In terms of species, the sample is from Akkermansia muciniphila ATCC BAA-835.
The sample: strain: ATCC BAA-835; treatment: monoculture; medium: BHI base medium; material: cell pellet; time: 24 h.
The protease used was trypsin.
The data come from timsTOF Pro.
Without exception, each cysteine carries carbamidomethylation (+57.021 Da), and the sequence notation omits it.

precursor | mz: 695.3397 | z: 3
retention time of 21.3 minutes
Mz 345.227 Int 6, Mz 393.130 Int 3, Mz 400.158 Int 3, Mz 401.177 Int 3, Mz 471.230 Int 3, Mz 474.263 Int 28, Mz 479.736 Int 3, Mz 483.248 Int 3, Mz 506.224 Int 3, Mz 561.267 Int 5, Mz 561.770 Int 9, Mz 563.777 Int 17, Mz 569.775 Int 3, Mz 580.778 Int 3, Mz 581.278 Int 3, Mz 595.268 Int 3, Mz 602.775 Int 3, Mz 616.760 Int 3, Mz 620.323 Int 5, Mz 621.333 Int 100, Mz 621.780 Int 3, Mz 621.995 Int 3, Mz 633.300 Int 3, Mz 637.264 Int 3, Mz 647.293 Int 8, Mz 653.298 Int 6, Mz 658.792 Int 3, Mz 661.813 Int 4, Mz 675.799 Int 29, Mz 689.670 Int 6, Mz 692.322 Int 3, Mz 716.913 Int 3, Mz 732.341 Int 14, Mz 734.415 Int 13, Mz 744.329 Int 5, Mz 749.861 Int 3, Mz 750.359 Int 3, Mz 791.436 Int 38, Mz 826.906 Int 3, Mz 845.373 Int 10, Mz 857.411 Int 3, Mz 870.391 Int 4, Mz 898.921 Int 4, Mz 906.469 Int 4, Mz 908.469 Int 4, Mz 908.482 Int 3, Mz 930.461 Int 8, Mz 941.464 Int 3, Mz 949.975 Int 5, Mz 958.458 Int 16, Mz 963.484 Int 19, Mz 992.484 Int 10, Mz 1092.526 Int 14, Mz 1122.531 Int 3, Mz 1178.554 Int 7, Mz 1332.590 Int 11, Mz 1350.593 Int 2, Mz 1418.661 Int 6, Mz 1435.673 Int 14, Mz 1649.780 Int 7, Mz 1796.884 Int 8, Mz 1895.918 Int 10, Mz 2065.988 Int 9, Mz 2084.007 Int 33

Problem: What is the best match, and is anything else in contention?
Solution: {"TSVFDHGTLYGDGIFEGIR": 0.99}

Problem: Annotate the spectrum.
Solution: y3 at 345.227 | internal-FDH at 400.158 | y4 at 474.263 | b9(2+) at 479.736 | b10(2+) at 561.267 | y10(2+) at 563.777 | b11-18(2+) at 580.778 | b11-18(2+) iso1 at 581.278 | y11(2+) at 620.323 | y5 at 621.333 | b12(2+) at 647.293 | b13(2+) at 675.799 | parent-17(3+) at 689.670 | b14(2+) at 732.341 | y6 at 734.415 | b7 at 744.329 | y7 at 791.436 | b8 at 845.373 | b16(2+) at 870.391 | b17(2+) at 898.921 | y8 at 906.469 | a9 at 930.461 | b9 at 958.458 | y9 at 963.484 | b11 at 1178.554 | b13-18 at 1332.590 | b13 at 1350.593 | y15 at 1649.780 | y16 at 1796.884 | y17 at 1895.918 | parent at 2084.007

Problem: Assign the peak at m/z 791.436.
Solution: The identity of the m/z 791.436 peak is y7: the last 7 residues (GIFEGIR), charge 1+.